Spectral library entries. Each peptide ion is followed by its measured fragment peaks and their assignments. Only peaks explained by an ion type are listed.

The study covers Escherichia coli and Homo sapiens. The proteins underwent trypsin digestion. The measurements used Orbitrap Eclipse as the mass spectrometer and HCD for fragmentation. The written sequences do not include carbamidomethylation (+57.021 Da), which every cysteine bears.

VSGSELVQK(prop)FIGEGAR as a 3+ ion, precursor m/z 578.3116
pic 120.080 / 34 [immonium F]
pic 159.112 / 10 [a2]
pic 175.118 / 11 [y1]
pic 187.107 / 11 [b2]
pic 274.103 / 6 [internal GSE]
pic 303.177 / 19 [y3]
pic 313.187 / 6 [internal QK(prop)]
pic 412.255 / 6 [internal VQK(prop)]
pic 432.219 / 9 [y4]
pic 489.241 / 100 [y5]
pic 492.772 / 10 [b9^2+]
pic 522.285 / 15 [y9-18^2+]
pic 555.277 / 10 [b6-18]
pic 573.288 / 21 [b6]
pic 602.326 / 60 [y6]
pic 672.356 / 10 [b7]
pic 749.394 / 59 [y7]
pic 800.416 / 9 [b8]
pic 933.515 / 26 [y8]
pic 984.536 / 11 [b9]
pic 1061.574 / 20 [y9]
pic 1160.643 / 8 [y10]
Confidence: 0.90

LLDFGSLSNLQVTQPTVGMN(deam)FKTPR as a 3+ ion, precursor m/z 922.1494
pic 120.081 / 19 [immonium F]
pic 129.102 / 12 [internal VG-28]
pic 157.097 / 27 [internal VG]
pic 175.119 / 14 [y1]
pic 199.180 / 62 [a2]
pic 227.175 / 24 [b2]
pic 272.172 / 14 [y2]
pic 341.218 / 72 [internal LQV]
pic 342.202 / 39 [b3]
pic 373.219 / 11 [y3]
pic 624.825 / 20 [y11^2+]
pic 648.383 / 74 [y5]
pic 763.410 / 23 [y6]
pic 951.473 / 33 [y8]
pic 1010.018 / 16 [y18^2+]
pic 1138.595 / 15 [y21^2+]
pic 1248.639 / 100 [y11]
pic 1269.638 / 16 [y23^2+]
pic 1477.747 / 27 [y13]
pic 1576.811 / 14 [y14]
Confidence: 0.99

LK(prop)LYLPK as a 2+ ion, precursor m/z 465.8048
pic 84.081 / 36 [immonium K-17]
pic 86.096 / 88 [immonium L/I]
pic 129.102 / 21 [y1-18]
pic 130.086 / 6 [y1-17]
pic 136.076 / 5 [immonium Y]
pic 147.113 / 18 [y1]
pic 226.155 / 16 [y2-18]
pic 244.166 / 100 [y2]
pic 249.160 / 7 [internal LY-28]
pic 270.218 / 26 [a2]
pic 277.155 / 13 [internal LY]
pic 281.186 / 9 [b2-17]
pic 298.213 / 46 [b2]
pic 357.250 / 17 [y3]
pic 390.239 / 4 [internal LYL]
pic 409.263 / 5 [y6^2+]
pic 411.297 / 21 [b3]
pic 461.276 / 23 [internal K(prop)LY]
pic 520.314 / 11 [y4]
pic 546.366 / 6 [a4]
pic 574.360 / 12 [b4]
pic 633.398 / 32 [y5]
pic 817.518 / 21 [y6]
Confidence: 0.90